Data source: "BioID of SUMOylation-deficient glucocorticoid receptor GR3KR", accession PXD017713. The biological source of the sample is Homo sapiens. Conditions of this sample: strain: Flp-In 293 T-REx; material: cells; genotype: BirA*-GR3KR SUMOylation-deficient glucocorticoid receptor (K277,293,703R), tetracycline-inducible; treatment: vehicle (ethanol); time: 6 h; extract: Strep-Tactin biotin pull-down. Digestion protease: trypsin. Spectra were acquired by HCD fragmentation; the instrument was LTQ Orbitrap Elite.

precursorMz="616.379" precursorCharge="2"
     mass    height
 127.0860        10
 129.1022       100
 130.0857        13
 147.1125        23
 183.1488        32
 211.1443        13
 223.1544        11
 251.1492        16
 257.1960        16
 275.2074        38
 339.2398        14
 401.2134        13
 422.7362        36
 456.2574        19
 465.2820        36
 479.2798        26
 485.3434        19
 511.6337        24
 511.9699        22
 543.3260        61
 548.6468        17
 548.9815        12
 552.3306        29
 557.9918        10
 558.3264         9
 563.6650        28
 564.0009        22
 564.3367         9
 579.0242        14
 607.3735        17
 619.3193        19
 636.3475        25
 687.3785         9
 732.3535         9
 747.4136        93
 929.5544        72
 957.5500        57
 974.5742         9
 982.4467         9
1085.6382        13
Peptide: (cam)-RLEYKPIKK
Conf.: 55%
Other contenders: RLE(cam)YKPIKK - 10%; other - 35%
The peaks do not settle the modification site.
Observed mass: 1230.743 Da
Marked peaks, taking the likeliest candidate: {"y1-H2O": 129.1022, "y1-NH3": 130.0857, "y1": 147.1125, "internal PI-CO": 183.1488, "internal PI": 211.1443, "y2-H2O": 257.1960, "y2": 275.2074, "internal KPI": 339.2398, "b6++": 422.7362, "b3": 456.2574, "b7++": 479.2798, "y4": 485.3434, "b8++": 543.3260, "precursor-H2O++": 607.3735, "b4": 619.3193, "b5": 747.4136, "a7": 929.5544, "b7": 957.5500, "b8": 1085.6382}